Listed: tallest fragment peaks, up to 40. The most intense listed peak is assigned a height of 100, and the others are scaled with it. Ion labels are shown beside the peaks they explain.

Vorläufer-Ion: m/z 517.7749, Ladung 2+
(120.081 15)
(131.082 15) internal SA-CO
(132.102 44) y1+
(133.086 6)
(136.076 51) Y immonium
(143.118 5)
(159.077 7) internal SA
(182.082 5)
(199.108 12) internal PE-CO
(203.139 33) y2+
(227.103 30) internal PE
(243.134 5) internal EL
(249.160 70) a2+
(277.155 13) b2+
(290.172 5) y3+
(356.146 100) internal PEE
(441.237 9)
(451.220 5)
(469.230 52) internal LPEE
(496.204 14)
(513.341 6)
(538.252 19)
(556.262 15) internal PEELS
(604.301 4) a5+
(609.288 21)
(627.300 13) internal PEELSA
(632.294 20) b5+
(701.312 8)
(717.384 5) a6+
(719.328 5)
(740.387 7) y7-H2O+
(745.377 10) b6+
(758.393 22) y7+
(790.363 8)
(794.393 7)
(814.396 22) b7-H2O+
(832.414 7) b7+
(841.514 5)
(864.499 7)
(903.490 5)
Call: YLPEELSAL (confident)
Mods: none
Chemical formula: C48H75N9O16
Monoisotopic mass: 1033.5332 Da
Share of listed intensity explained: 79%
Bonds covered: 5 of 8
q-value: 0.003
Protein match: Methionine--tRNA ligase, cytoplasmic (MARS1, P56192)
Location: 161-169
Organism: Homo sapiens
Observed mass: 1033.535 Da

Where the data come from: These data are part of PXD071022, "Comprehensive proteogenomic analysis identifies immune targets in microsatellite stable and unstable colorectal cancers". This one is from Homo sapiens. Sample conditions: material: primary tumor tissue (colon); clinical group: colorectal adenocarcinoma; extract: HLA class I peptides (W6/32 immunoprecipitation). The experiment did not involve protease digestion of the sample. Instrument = Orbitrap Ascend.